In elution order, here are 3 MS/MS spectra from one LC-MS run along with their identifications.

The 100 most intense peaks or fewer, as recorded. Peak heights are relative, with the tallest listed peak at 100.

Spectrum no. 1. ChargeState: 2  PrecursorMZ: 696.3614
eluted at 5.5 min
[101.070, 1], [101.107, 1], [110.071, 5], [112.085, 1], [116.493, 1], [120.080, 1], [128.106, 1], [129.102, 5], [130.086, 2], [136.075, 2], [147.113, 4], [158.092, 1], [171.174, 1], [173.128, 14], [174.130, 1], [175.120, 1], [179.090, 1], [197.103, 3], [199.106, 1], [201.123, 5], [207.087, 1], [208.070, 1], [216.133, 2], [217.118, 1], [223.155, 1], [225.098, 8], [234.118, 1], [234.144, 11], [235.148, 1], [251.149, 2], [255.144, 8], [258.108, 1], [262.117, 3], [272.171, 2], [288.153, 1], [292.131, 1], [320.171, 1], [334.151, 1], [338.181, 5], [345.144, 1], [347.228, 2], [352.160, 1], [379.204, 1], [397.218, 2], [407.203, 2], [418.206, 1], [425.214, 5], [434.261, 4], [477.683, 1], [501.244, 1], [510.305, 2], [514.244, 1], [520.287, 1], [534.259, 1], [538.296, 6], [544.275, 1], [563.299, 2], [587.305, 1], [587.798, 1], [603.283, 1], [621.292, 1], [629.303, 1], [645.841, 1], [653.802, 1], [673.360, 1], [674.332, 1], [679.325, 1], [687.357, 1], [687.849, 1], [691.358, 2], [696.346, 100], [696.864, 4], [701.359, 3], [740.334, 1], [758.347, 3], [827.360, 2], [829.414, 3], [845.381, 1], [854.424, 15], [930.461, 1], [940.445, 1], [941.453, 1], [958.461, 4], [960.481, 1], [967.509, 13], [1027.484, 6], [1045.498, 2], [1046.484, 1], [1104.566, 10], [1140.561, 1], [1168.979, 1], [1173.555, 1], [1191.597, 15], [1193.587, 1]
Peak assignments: 101.070 imm(Q), 101.107 imm(K), 110.071 imm(H), 129.102 y(1)-H2O, 130.086 y(1)-NH3, 136.075 imm(Y), 147.113 y(1), 173.128 a(2), 174.130 a(2) isotope, 197.103 internal SH-CO, 201.123 b(2), 207.087 internal SH-H2O, 216.133 y(2)-H2O, 217.118 y(2)-NH3, 223.155 internal HL-CO, 225.098 internal SH, 234.144 y(2), 235.148 y(2) isotope, 251.149 internal HL, 258.108 internal QE, 288.153 b(3), 292.131 internal YQ, 320.171 internal SHL-H2O, 338.181 internal SHL, 347.228 y(3), 397.218 a(4), 407.203 b(4)-H2O, 425.214 b(4), 434.261 y(4), 501.244 internal SHLY, 510.305 a(5), 514.244 b(9)-H2O++, 520.287 b(5)-H2O, 538.296 b(5), 544.275 y(9)-NH3++, 563.299 y(5), 587.305 y(10)-H2O++, 645.841 y(11)++, 673.360 a(6), 674.332 y(6)-NH3, 687.357 prec-H2O++, 687.849 prec-NH3++, 691.358 y(6), 701.359 b(6), 829.414 b(7), 854.424 y(7), 930.461 a(8), 940.445 b(8)-H2O, 941.453 b(8)-H2O isotope, 958.461 b(8), 967.509 y(8), 1027.484 b(9)-H2O, 1045.498 b(9), 1104.566 y(9), 1140.561 b(10)-H2O, 1191.597 y(10)
Assignment: TVSHLYQESISK (very strong)
Chemical formula: C61H98N16O21 | Explained intensity: 56% | Cleavages seen: 11 of 11 | Precursor neutral mass: 1390.708 Da

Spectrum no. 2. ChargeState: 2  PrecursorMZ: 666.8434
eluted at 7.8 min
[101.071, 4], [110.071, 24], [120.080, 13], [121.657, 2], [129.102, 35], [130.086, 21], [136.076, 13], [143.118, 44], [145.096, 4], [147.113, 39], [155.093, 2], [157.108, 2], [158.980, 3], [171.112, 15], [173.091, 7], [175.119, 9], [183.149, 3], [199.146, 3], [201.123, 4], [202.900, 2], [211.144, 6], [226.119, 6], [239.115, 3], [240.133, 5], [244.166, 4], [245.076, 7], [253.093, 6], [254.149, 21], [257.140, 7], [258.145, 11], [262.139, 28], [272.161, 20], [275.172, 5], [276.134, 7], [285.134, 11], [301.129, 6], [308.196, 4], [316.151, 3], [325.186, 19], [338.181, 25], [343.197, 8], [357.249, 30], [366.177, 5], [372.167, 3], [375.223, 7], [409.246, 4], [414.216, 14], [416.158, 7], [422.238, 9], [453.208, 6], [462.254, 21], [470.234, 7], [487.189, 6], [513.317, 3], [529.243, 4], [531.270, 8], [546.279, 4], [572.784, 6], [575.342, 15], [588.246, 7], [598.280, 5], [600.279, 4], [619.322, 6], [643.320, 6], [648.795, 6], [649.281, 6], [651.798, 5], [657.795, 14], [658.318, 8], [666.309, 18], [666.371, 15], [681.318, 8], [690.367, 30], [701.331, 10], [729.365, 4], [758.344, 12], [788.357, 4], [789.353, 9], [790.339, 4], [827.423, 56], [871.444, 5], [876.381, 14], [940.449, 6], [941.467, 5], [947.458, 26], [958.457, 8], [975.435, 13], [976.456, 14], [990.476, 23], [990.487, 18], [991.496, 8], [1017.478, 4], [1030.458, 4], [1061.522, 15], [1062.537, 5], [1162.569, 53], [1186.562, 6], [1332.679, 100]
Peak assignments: 110.071 imm(H), 129.102 y(1)-H2O, 130.086 y(1)-NH3, 136.076 imm(Y), 143.118 a(2), 145.096 internal TA-CO, 147.113 y(1), 171.112 b(2), 173.091 internal TA, 201.123 internal IS, 244.166 a(3), 253.093 internal HD, 254.149 b(3)-H2O, 262.139 y(2), 272.161 b(3), 301.129 internal YH, 316.151 internal DIS, 325.186 b(4)-H2O, 343.197 b(4), 366.177 internal HDI, 372.167 internal AYH, 375.223 y(3), 414.216 y(7)++, 416.158 internal YHD, 453.208 internal HDIS, 462.254 y(4), 487.189 internal AYHD, 529.243 internal YHDI, 531.270 y(9)++, 572.784 y(10)-H2O++, 575.342 y(5), 643.320 b(6), 690.367 y(6), 758.344 b(7), 827.423 y(7), 940.449 b(9)-H2O, 958.457 b(9), 990.487 y(8), 991.496 y(8) isotope, 1061.522 y(9), 1162.569 y(10), 1186.562 b(11), 1332.679 prec
Assignment: GLTAYHDISLDK (very strong)
Chemical formula: C59H93N15O20 | Explained intensity: 62% | Cleavages seen: 10 of 11 | Precursor neutral mass: 1331.672 Da

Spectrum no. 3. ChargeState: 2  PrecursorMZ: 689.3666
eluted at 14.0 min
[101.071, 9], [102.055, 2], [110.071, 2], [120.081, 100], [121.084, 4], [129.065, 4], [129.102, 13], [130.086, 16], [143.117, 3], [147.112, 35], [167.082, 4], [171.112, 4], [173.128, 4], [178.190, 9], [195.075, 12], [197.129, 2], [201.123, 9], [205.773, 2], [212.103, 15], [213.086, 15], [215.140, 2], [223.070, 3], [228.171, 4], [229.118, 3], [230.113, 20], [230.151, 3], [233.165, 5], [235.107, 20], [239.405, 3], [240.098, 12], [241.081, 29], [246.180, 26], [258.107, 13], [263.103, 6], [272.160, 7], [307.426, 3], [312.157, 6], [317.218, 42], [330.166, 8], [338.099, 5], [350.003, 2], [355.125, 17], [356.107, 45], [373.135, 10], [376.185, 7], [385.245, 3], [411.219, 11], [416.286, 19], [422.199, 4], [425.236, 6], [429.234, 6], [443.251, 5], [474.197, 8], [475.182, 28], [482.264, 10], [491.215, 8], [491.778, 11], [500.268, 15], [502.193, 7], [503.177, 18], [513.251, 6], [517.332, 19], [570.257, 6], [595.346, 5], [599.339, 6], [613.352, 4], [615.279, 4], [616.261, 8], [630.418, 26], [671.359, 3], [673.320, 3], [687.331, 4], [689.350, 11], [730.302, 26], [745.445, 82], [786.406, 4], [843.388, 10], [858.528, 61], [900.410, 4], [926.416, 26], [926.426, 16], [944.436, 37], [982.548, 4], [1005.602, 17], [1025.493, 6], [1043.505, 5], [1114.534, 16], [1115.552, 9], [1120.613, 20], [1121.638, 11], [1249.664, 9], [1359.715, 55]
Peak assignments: 101.071 a(1), 102.055 imm(E), 120.081 imm(F), 121.084 imm(F) isotope, 129.102 y(1)-H2O, 130.086 y(1)-NH3, 143.117 internal VA-CO, 147.112 y(1), 171.112 internal VA, 173.128 internal TV-CO, 197.129 internal LT-H2O, 201.123 internal TV, 215.140 internal LT, 228.171 y(2)-H2O, 229.118 internal LD, 230.113 a(2), 235.107 internal DF-CO, 240.098 b(2)-H2O, 241.081 b(2)-NH3, 246.180 y(2), 258.107 b(2), 263.103 internal DF, 272.160 internal TVA, 312.157 internal DLT-H2O, 317.218 y(3), 330.166 internal DLT, 355.125 b(3)-H2O, 356.107 b(3)-NH3, 373.135 b(3), 376.185 internal DFL, 385.245 internal LTVA, 416.286 y(4), 429.234 internal DLTV, 443.251 internal LDLT, 491.215 internal DFLD, 502.193 b(4)-H2O, 503.177 b(4)-NH3, 517.332 y(5), 615.279 b(5)-H2O, 616.261 b(5)-NH3, 630.418 y(6), 730.302 b(6)-H2O, 745.445 y(7), 843.388 b(7)-H2O, 858.528 y(8), 944.436 b(8)-H2O, 1005.602 y(9), 1043.505 b(9)-H2O, 1114.534 b(10)-H2O, 1120.613 y(10), 1249.664 y(11)
Assignment: QEDFLDLTVAVK (very strong)
Chemical formula: C62H100N14O21 | Explained intensity: 71% | Cleavages seen: 11 of 11 | Precursor neutral mass: 1376.719 Da

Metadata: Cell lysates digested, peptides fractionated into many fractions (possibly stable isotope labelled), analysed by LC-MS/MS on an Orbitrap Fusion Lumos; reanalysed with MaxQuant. Sample details: material: cells. Digest: trypsin. Mass spectrometer used: Orbitrap Fusion Lumos.